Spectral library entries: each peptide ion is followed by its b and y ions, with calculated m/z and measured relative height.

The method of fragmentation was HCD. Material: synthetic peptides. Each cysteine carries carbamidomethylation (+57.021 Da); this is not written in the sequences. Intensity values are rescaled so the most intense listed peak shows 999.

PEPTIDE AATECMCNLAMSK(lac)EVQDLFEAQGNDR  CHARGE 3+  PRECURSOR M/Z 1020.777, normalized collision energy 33
	[175.119,790] [y1]
	[461.210,557] [y4]
	[589.269,461] [y5]
	[660.306,915] [y6]
	[789.349,686] [y7]
	[936.417,999] [y8]
	[1049.501,651] [y9]
	[1164.528,756] [y10]
	[1292.587,837] [y11]
	[1391.655,453] [y12]

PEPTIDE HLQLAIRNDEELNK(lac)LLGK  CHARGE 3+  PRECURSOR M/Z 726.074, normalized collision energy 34
	[147.113,511] [y1]
	[204.134,631] [y2]
	[251.150,999] [b2]
	[317.218,485] [y3]
	[379.209,86] [b3]
	[416.761,32] [b7^2+]
	[430.302,160] [y4]
	[492.293,77] [b4]
	[531.296,98] [b9^2+]
	[563.330,61] [b5]
	[630.419,59] [y5]
	[660.339,181] [b11^2+]
	[716.881,280] [b12^2+]
	[744.461,49] [y6]
	[773.902,482] [b13^2+]
	[842.965,118] [y14^2+]
	[857.545,57] [y7]
	[873.960,513] [b14^2+]
	[899.507,204] [y15^2+]
	[930.502,154] [b15^2+]
	[963.536,661] [y16^2+]
	[1020.078,390] [y17^2+]
	[1115.631,54] [y9]
	[1319.670,60] [b11]
	[1432.754,52] [b12]
	[1546.797,134] [b13]

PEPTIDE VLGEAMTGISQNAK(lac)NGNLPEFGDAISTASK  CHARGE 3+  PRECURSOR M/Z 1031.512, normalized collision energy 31
	[147.113,230] [y1]
	[213.160,79] [b2]
	[234.145,90] [y2]
	[270.181,33] [b3]
	[406.230,164] [y4]
	[425.219,85] [y9^2+]
	[493.262,236] [y5]
	[563.275,46] [y11^2+]
	[601.301,188] [b6]
	[606.346,68] [y6]
	[611.801,333] [y12^2+]
	[668.343,106] [y13^2+]
	[677.383,182] [y7]
	[702.349,104] [b7]
	[725.365,12] [y14^2+]
	[759.371,47] [b8]
	[849.431,95] [y9]
	[872.455,105] [b9]
	[996.500,86] [y10]
	[1003.495,90] [y19^2+]
	[1067.524,31] [y20^2+]
	[1087.545,7] [b11]
	[1125.542,116] [y11]
	[1201.588,16] [b12]
	[1208.576,116] [b23^2+]
	[1222.595,999] [y12]
	[1246.617,14] [y24^2+]
	[1272.625,57] [b13]
	[1335.679,153] [y13]
	[1412.177,28] [y27^2+]
	[1472.741,9] [b14]
	[1643.806,8] [b16]